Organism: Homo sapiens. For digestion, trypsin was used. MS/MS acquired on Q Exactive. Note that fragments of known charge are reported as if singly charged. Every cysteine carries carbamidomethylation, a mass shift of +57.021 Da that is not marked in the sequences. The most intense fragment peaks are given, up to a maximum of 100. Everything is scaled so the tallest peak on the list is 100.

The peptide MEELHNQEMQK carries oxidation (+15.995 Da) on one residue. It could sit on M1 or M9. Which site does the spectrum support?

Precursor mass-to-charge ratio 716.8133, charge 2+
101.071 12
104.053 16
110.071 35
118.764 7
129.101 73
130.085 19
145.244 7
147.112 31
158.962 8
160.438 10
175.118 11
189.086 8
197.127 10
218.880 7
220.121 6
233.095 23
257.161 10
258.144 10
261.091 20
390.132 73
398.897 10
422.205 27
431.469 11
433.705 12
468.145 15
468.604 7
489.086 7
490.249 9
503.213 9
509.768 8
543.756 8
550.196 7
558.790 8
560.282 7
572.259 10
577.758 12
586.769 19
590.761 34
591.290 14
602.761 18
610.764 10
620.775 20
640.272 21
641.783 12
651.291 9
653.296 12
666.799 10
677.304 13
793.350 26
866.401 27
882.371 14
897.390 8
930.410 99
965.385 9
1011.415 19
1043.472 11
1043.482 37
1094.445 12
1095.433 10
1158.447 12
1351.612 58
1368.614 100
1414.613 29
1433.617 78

The signal assigned to b(3) at 390.132, y(7) at 930.410 and y(8) at 1043.482 is compatible with M9 and not with M1. Result: site M9, MEELHNQEM(+15.99)QK.

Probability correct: 99%
Explained peaks:
mz,ion
101.07,imm. Q
104.05,imm. M
110.07,imm. H
129.10,y(1)-18
130.09,y(1)-17
147.11,y(1)
233.10,a(2)
257.16,y(2)-18
258.14,y(2)-17
261.09,b(2)
390.13,b(3)
422.21,y(3)
503.21,b(4)
577.76,y(9)-18(2+)
586.77,y(9)(2+)
640.27,b(5)
651.29,y(10)(2+)
793.35,y(6)
866.40,y(7)-64
882.37,b(7)
930.41,y(7)
1011.42,b(8)
1043.48,y(8)
1094.45,b(9)-64
1158.45,b(9)